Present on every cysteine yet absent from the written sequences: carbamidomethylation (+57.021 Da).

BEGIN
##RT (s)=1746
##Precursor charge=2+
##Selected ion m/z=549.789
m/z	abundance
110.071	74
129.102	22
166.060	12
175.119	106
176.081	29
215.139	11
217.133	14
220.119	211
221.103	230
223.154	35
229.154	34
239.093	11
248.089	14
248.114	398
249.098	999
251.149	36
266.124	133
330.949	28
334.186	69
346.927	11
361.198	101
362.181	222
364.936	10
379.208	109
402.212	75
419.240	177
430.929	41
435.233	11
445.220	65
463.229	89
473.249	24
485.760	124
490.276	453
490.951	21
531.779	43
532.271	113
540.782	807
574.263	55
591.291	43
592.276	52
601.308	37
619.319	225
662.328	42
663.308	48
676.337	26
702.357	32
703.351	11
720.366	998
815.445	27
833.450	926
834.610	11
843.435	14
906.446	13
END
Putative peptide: QHITEAPFR, 99%
Formula: C49H75N15O14
Monoisotopic mass: 1097.5618 Da
Species: Homo sapiens
Marked peaks:
H immonium	110.071
y1	175.119
internal-IT	215.139
internal-HI-CO	223.154
b2-H2O	248.114
b2-NH3	249.098
internal-HI	251.149
b2	266.124
b3-H2O	361.198
b3-NH3	362.181
b3	379.208
y3-NH3	402.212
y3	419.240
b4-NH3	463.229
y4-NH3	473.249
y8++	485.760
y4	490.276
precursor-H2O++	540.782
b5-H2O	591.291
b5-NH3	592.276
y5-H2O	601.308
y5	619.319
b6-H2O	662.328
b6-NH3	663.308
y6-H2O	702.357
y6	720.366
y7-H2O	815.445
y7	833.450
b8-H2O	906.446

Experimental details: The sample is from Homo sapiens. Digestion was done with trypsin. Dissociation method: HCD.